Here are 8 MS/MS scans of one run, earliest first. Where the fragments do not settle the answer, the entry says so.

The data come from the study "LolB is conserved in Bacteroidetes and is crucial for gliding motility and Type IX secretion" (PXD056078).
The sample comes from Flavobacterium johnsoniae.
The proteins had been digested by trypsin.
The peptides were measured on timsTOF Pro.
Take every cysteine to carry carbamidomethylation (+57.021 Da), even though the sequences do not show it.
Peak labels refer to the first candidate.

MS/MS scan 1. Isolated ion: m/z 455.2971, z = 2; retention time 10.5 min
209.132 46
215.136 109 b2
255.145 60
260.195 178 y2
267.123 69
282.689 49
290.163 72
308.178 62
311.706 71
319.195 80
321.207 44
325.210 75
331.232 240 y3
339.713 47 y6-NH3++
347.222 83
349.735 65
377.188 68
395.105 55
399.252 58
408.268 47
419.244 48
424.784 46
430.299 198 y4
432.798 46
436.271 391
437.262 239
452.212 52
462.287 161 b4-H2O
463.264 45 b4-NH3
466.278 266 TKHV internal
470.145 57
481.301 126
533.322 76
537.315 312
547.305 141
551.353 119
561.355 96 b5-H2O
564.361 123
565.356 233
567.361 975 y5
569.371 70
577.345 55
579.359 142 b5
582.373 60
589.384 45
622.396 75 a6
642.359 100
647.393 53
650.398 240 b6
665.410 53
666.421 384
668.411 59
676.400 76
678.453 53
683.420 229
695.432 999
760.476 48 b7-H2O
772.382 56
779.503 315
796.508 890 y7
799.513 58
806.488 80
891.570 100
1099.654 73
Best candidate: LTKHVAKL
Estimated confidence: 99%
Close rivals: n/a
Error: -1.2 ppm

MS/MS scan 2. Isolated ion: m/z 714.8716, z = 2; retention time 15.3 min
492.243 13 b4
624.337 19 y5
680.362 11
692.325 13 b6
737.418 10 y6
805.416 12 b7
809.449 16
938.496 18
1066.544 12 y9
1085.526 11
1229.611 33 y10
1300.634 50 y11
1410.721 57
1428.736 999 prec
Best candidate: KAYEEAIKEGYK
Estimated confidence: 90%
Close rivals: n/a
Error: -0.7 ppm

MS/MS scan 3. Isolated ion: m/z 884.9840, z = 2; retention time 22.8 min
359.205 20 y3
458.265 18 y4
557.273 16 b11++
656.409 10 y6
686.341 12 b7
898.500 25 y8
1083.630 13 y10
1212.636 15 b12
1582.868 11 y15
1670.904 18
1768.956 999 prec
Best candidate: VSGALEEGKNQVVVSPR
Estimated confidence: 90%
Close rivals: n/a
Error: +3.1 ppm

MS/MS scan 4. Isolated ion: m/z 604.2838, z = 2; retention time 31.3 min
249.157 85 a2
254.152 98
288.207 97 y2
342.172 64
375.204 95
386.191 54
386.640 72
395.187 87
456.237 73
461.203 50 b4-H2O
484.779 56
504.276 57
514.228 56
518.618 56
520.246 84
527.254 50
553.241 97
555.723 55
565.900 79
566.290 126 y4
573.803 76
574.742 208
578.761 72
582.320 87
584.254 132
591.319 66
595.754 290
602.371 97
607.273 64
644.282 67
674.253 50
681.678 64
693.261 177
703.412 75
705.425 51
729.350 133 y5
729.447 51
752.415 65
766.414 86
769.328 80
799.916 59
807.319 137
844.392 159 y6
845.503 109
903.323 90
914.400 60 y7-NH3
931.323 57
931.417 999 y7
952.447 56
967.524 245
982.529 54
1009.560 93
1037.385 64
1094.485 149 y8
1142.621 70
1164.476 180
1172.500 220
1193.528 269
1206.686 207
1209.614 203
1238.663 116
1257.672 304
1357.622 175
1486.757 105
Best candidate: LYSDYYDLR
Estimated confidence: 99%
Close rivals: n/a
Error: -2.2 ppm

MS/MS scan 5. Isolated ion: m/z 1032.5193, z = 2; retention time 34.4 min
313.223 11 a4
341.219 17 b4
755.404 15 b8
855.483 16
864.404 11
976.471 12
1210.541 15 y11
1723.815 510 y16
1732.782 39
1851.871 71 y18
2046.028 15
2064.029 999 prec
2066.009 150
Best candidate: LVGAPPGYVGYEEGGQLTEK
Estimated confidence: 60%
Close rivals: n/a

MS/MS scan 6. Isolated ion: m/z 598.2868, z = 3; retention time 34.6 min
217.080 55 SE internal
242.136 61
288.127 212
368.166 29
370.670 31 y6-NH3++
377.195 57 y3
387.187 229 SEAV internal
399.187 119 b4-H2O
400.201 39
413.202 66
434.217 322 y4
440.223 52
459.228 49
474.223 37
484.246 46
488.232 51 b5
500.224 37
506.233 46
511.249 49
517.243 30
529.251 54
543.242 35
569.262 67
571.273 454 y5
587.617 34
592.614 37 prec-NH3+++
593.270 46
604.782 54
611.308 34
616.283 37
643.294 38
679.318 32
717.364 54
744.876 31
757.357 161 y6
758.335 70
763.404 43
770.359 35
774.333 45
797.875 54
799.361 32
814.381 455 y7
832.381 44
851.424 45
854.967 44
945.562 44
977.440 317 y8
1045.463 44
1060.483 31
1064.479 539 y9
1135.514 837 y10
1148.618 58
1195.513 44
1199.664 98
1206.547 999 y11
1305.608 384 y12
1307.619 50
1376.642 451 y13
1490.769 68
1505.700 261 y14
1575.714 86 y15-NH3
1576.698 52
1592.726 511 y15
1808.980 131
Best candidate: SLSEAVAASYGWHGAMR
Estimated confidence: 99%
Close rivals: n/a
Error: +1.3 ppm

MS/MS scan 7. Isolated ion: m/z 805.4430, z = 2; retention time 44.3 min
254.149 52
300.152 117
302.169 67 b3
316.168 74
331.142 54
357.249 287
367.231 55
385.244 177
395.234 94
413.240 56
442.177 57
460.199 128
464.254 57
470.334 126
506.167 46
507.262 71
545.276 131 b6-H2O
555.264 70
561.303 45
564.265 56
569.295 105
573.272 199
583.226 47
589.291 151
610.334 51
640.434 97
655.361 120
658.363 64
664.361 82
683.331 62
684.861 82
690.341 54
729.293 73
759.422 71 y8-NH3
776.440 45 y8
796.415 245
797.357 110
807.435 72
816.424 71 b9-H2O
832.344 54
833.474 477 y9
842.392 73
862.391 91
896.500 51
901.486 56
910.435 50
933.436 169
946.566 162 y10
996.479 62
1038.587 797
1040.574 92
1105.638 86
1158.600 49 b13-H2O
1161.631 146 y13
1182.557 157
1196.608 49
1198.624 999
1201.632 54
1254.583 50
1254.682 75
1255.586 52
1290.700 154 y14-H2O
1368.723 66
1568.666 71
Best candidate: TSIFGGTIGLTGAVSTK
Estimated confidence: 90%
Close rivals: n/a
Error: -0.5 ppm

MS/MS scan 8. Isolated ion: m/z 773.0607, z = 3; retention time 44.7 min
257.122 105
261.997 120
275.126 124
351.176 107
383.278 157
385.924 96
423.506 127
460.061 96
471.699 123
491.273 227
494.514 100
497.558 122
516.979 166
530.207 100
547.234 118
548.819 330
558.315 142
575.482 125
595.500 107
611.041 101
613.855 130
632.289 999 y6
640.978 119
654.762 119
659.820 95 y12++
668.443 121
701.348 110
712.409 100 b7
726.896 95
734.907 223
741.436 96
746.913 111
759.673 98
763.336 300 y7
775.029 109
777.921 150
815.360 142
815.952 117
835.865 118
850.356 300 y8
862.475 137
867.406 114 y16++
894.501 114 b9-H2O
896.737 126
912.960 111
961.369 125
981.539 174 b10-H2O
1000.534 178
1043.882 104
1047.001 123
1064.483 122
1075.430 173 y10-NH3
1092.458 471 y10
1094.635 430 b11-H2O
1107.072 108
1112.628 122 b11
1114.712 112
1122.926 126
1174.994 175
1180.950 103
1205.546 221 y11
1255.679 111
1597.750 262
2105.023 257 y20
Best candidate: VIGLSNQSISILNQSMPEGSDK
Estimated confidence: 90%
Close rivals: n/a
Error: -1.2 ppm